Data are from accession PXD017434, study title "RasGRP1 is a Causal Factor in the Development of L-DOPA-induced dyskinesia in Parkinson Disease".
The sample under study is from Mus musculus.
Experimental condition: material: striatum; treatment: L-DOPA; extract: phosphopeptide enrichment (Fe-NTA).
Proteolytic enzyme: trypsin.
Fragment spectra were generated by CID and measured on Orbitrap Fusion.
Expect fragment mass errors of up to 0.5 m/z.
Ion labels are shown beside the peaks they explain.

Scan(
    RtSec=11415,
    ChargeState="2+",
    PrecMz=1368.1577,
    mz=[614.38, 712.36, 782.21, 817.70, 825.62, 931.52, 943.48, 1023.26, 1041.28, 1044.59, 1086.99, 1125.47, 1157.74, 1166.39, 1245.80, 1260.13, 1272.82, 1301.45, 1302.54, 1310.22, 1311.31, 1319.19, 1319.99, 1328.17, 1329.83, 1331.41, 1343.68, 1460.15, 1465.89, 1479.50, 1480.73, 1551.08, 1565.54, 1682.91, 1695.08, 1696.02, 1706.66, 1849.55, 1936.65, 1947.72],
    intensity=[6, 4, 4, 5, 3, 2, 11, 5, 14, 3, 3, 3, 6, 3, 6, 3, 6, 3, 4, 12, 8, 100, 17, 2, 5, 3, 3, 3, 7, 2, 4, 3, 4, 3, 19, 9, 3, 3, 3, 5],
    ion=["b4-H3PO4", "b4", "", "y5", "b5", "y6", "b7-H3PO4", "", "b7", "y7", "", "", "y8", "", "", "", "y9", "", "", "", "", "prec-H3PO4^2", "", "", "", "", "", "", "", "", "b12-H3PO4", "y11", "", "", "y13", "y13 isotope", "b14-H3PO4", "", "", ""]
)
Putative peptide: [TMT6plex]-S[Phospho]AEDLTDGSYDDILNAEQLK[TMT6plex] 0.90
Molecular formula: C108[13C]8H186N25[15N]2O46P
Calculated mass: 2734.2992 Da
Precursor error: +0.6 ppm
Matched intensity: 63%
Bond coverage: 9 of 19
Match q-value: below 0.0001
From protein: Armadillo repeat-containing protein 10 (Armc10, Q9D0L7)
Location: 43-62
Protein's organism: Mus musculus
Residues whose order the peaks leave open: S1-D4, T6-D7, G8-S9, Y10-D11, A16-K20